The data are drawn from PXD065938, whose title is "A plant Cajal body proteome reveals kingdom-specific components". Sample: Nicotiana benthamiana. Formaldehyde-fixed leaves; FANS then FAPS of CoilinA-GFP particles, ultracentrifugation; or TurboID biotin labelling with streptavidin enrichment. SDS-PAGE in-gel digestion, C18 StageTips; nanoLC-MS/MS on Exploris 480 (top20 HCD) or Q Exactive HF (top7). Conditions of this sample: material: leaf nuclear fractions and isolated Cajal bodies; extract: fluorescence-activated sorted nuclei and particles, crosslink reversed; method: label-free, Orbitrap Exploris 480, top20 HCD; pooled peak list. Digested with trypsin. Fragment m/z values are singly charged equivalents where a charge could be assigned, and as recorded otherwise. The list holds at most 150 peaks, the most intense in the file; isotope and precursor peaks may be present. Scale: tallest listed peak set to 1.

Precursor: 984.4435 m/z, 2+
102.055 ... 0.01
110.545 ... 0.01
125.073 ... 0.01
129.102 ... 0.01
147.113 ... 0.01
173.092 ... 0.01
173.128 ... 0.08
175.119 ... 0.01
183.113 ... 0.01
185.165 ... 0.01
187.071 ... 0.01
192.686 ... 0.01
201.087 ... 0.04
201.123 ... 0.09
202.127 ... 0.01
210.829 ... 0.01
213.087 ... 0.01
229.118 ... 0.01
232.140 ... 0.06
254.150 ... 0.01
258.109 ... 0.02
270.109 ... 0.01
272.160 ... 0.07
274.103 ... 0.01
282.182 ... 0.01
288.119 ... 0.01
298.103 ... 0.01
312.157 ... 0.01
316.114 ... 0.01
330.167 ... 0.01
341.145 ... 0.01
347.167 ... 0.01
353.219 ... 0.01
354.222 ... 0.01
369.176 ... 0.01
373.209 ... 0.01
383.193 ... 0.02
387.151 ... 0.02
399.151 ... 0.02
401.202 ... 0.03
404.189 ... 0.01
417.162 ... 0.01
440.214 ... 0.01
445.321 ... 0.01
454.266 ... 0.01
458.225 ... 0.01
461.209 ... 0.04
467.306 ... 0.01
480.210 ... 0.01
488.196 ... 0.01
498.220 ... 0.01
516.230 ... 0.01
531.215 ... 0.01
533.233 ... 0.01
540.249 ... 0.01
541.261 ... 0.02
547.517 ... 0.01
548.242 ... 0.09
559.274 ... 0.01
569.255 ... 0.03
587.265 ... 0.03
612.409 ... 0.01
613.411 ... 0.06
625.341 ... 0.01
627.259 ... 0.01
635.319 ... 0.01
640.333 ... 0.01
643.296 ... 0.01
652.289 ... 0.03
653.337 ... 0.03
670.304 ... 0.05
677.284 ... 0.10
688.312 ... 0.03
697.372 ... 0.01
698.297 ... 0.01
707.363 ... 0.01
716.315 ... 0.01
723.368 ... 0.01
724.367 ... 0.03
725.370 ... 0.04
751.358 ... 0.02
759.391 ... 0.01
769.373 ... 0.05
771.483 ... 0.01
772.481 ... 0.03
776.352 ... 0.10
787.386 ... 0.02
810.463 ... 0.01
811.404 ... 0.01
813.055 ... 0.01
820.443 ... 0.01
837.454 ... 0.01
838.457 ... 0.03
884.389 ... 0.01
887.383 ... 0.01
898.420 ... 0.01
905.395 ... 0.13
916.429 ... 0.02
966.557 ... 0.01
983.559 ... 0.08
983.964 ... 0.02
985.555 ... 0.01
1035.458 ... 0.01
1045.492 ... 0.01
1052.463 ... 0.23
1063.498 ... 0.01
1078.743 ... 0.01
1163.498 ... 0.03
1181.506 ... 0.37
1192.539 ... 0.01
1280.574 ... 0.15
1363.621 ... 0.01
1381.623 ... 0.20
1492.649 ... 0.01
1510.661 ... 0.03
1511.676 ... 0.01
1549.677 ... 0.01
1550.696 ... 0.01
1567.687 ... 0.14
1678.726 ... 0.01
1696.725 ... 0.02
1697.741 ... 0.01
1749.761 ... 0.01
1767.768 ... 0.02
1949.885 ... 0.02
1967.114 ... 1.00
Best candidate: SLAEGETVEFEVESGGDGR
Match confidence: 99%
Alternatives: nothing close
Mods: none; Molecular formula: C81H126N22O35; Theoretical neutral mass: 1966.8756 Da; Error: -1.6 ppm; Intensity explained: 61%; Bonds covered: 17 of 18; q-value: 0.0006; Neutral mass: 1966.872 Da; Order taken from the database: S1-L2
Explained peaks: [(1181.506, "y11"), (1052.463, "y10"), (1381.623, "y13"), (1280.574, "y12"), (1567.687, "y15"), (905.395, "y9"), (776.352, "y8"), (677.284, "y7"), (201.123, "b2"), (548.242, "y6"), (173.128, "a2"), (272.160, "b3"), (232.140, "y2"), (769.373, "b8-H2O"), (670.304, "b7-H2O"), (461.209, "y5"), (201.087, "int(AE)"), (587.265, "b6"), (1510.661, "y14"), (1163.498, "y11-H2O"), (401.202, "b4"), (688.312, "b7"), (569.255, "b6-H2O"), (1767.768, "y17"), (258.109, "int(AEG)"), (387.151, "int(AEGE)"), (1696.725, "y16"), (787.386, "b8"), (916.429, "b9"), (383.193, "b4-H2O"), (316.114, "int(EGE)"), (1511.676, "y14 M+1"), (187.071, "int(EG)"), (373.209, "a4"), (898.420, "b9-H2O"), (458.225, "b5"), (298.103, "int(EGE-H2O)"), (559.274, "a6"), (1749.761, "y17-H2O"), (440.214, "b5-H2O"), (175.119, "y1"), (270.109, "int(GET-H2O)"), (1697.741, "y16 M+1"), (254.150, "b3-H2O"), (288.119, "int(GET)"), (884.389, "y17^2"), (404.189, "y4"), (1192.539, "b11"), (347.167, "y3"), (1549.677, "y15-H2O"), (330.167, "int(ETV)"), (1045.492, "b10-H2O"), (102.055, "imm E"), (417.162, "int(EGET)"), (173.092, "int(AE-CO)"), (202.127, "b2 M+1"), (887.383, "y9-H2O"), (312.157, "int(ETV-H2O)"), (229.118, "int(VE)"), (1492.649, "y14-H2O"), (274.103, "int(ESG)"), (1363.621, "y13-H2O"), (183.113, "b2-H2O"), (759.391, "a8"), (1678.726, "y16-H2O"), (1063.498, "b10"), (531.215, "y6-NH3")]